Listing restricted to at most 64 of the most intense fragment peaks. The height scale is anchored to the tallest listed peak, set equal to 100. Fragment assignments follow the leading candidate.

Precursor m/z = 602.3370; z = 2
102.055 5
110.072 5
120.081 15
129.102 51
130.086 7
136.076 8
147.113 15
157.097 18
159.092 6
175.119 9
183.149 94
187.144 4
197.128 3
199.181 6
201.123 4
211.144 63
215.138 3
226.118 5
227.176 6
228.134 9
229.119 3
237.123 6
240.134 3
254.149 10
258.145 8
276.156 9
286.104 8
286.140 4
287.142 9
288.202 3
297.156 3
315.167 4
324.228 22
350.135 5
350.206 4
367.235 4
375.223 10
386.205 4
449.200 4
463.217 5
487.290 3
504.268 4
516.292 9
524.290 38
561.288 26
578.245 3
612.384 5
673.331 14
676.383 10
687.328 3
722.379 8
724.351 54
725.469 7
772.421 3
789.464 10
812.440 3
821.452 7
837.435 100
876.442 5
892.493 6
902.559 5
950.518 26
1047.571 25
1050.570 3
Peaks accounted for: {"147.113": "y1 +K", "276.156": "y2 +E", "375.223": "y3 +V", "504.268": "y4 +E", "561.288": "y5 +G", "724.351": "y6 +Y", "837.435": "y7 +L", "950.518": "y8 +I", "1047.571": "y9 +P", "524.290": "y9^2", "157.097": "b1 +[Carbamyl]-I", "254.149": "b2 +P", "367.235": "b3 +I", "130.086": "y1-NH3", "258.145": "y2-H2O", "129.102": "a1", "183.149": "internal-PI-CO", "199.181": "internal-IL-CO", "201.123": "internal-EV-CO", "211.144": "internal-PI", "227.176": "internal-IL", "229.119": "internal-EV", "286.140": "internal-GEV", "324.228": "internal-PIL", "350.135": "internal-YGE", "449.200": "internal-YGEV", "463.217": "internal-LYGE", "487.290": "internal-PILY", "102.055": "Imm-E", "136.076": "Imm-Y"}
Top candidate: [Carbamyl]-IPILYGEVEK
P(correct): 99%
Chemical formula: C56H90N12O17 | Monoisotopic mass: 1202.6547 Da | Mass error: +3.9 ppm | Bonds covered: 9 of 9 | Protein match: Methionine adenosyltransferase 2 subunit beta (MAT2B, Q9NZL9) | Stretches of unproven order: none

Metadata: Source organism: Homo sapiens. Conditions of this sample: material: cell line; strain: KURAMOCHI. Cleavage enzyme: trypsin. Dissociation method: HCD.